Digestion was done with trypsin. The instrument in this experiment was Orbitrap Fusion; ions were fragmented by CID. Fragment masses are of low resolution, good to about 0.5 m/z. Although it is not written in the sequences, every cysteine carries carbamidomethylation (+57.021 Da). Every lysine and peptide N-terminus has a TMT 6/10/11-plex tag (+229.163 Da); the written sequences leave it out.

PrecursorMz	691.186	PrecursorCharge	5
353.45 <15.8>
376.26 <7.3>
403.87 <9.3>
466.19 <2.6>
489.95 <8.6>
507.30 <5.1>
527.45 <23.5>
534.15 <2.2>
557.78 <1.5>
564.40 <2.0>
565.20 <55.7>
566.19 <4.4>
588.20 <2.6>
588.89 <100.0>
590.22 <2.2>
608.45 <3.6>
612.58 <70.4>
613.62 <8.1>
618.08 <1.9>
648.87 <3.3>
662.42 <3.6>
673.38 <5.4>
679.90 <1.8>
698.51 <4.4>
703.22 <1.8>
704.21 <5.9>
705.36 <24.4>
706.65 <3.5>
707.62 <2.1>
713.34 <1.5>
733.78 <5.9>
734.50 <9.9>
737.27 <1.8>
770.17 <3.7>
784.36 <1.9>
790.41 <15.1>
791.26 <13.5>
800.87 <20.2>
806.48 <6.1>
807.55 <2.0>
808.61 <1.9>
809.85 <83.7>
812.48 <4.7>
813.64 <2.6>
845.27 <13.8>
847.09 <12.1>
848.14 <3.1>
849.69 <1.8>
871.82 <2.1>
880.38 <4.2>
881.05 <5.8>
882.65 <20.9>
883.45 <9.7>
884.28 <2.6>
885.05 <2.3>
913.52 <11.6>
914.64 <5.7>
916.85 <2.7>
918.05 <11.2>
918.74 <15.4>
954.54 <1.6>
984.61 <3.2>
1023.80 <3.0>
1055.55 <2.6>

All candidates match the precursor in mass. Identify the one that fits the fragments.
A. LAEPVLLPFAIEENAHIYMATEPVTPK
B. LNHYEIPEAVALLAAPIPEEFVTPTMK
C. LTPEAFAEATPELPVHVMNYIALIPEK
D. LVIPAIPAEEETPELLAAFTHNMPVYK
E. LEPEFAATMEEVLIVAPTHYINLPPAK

Select B (LNHYEIPEAVALLAAPIPEEFVTPTMK). Matched b and y fragment ions: 4 for A, 19 for B, 4 for C, 1 for D and 6 for E.

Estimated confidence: 0.99
Peak annotations: y4++ (353.45) | y1 (376.26) | y5++ (403.87) | y2 (507.30) | y3 (608.45) | b9++ (648.87) | y4 (705.36) | b12++ (790.41) | y5 (806.48) | y5 isotope (807.55) | y12++ (809.85) | y13++ (845.27) | b13++ (847.09) | y14++ (880.38) | b14++ (882.65) | b15++ (918.05)